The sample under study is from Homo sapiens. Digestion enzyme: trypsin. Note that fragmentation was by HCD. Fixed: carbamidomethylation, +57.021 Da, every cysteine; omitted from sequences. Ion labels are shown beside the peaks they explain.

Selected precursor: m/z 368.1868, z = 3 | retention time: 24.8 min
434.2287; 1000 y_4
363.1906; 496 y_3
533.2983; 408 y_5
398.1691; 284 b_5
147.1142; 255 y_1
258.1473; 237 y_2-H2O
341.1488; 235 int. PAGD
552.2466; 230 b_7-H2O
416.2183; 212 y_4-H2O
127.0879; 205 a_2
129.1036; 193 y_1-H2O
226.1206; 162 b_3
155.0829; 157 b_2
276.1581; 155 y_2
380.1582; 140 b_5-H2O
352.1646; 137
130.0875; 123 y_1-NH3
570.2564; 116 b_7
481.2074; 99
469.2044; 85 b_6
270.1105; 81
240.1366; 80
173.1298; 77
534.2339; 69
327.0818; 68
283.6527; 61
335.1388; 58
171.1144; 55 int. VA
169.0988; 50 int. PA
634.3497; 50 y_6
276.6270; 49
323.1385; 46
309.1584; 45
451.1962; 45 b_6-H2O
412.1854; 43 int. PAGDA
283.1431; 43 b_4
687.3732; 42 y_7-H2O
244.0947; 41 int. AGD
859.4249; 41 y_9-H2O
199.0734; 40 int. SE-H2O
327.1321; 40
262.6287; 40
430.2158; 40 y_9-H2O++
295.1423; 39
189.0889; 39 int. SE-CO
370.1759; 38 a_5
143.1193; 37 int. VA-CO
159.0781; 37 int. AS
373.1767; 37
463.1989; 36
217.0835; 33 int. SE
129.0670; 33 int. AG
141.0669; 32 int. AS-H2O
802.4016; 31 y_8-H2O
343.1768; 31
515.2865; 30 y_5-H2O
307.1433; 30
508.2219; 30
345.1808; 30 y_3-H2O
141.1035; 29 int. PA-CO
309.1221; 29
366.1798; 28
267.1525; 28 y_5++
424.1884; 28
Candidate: GPAGDATVASEK (prob. 0.99)
Mods: none
Molecular formula: C45H75N13O19
Calculated monoisotopic mass: 1101.5302 Da
Error: +7.6 ppm
Matched intensity: 82%
Backbone bonds with an ion: 10 of 11
Protein match: Neutral amino acid transporter B(0) (SLC1A5, Q15758)
Location: 526-537
Measured neutral mass: 1101.539 Da